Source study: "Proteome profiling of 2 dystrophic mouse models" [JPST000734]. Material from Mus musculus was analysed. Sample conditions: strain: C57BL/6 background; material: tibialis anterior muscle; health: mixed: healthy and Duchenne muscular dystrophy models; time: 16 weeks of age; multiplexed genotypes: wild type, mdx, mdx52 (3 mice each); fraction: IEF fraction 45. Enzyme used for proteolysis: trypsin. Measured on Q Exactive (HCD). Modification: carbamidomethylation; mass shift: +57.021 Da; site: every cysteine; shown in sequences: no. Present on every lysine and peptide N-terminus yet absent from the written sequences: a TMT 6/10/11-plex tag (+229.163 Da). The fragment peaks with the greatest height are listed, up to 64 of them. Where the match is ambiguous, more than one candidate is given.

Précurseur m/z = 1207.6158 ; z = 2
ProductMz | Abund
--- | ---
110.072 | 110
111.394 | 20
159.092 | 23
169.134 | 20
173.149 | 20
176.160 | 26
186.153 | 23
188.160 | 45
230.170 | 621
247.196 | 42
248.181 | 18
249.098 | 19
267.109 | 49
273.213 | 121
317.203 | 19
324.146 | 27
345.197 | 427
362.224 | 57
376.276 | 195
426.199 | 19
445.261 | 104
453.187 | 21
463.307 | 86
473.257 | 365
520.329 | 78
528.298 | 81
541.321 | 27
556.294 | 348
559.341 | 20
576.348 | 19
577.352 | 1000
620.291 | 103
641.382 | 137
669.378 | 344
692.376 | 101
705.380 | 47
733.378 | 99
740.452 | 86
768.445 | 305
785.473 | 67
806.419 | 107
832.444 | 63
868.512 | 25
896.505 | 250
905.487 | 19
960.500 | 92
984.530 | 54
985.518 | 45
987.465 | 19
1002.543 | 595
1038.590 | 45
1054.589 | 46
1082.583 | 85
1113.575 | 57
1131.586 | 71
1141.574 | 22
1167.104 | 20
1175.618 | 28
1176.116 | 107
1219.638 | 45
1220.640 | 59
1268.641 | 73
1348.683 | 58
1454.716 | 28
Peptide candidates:
* DQM[+15.9949]LVQWHEPVNDGGSK (0.99)
Modified residues: oxidation on M3; Elemental formula: C99[13C]8H166N26[15N]2O33S; Theoretical neutral mass: 2413.2102 Da; Precursor error: +2.8 ppm; Bonds covered: 16 of 16; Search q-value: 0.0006; From protein: Titin (Ttn, A2ASS6); Taxon: Mus musculus; Order not shown by the fragments: none
Assignments:
mz,ion
376.276,y1
463.307,y2
520.329,y3
577.352,y4
692.376,y5
806.419,y6
905.487,y7
1002.543,y8
1131.586,y9
1268.641,y10
1454.716,y11
345.197,b1
473.257,b2
620.291,b3
733.378,b4
832.444,b5
960.500,b6
559.341,y4-H2O
984.530,y8-H2O
985.518,y8-NH3
1113.575,y9-H2O
556.294,b3-CH4SO
669.378,b4-CH4SO
768.445,b5-CH4SO
896.505,b6-CH4SO
1082.583,b7-CH4SO
1219.638,b8-CH4SO
1348.683,b9-CH4SO
317.203,a1
445.261,a2
705.380,a4
1175.618,prec-CH4SO^2+
249.098,internal-HE-H2O
267.109,internal-HE
324.146,internal-WH
426.199,internal-PVND
453.187,internal-WHE
110.072,imm. H
159.092,imm. W
230.170,intact tag
1220.640,b8-CH4SO iso1